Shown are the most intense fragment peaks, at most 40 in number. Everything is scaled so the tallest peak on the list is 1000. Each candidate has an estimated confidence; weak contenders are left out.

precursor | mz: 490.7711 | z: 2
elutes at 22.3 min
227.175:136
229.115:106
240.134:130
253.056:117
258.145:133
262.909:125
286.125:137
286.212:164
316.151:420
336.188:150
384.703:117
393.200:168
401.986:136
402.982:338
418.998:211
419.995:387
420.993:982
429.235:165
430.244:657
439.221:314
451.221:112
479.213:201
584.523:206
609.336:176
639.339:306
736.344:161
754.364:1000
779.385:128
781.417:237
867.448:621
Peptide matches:
#1 LLSDYIEK	uncertain, 50%
#2 IIDK[+72.0211]YEK	outside chance, 20%
More than one sequence is compatible with the scan.
Observed mass: 979.528 Da
Fragment annotation (top candidate): 227.175 b2 | 258.145 y2-H2O | 286.212 a3 | 316.151 int. LSD | 429.235 b4 | 479.213 int. LSDY | 736.344 y6-H2O | 754.364 y6 | 867.448 y7

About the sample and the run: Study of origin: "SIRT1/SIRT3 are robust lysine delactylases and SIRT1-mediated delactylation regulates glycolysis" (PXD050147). Derived from Homo sapiens. Recorded for this sample: strain: HepG2; material: cells; health: hepatoblastoma; genotype: SIRT1 knockout; extract: lysine lactylation peptide enrichment (pan anti-Kla). The digestion used trypsin. Fragmentation: HCD; instrument: Q Exactive HF.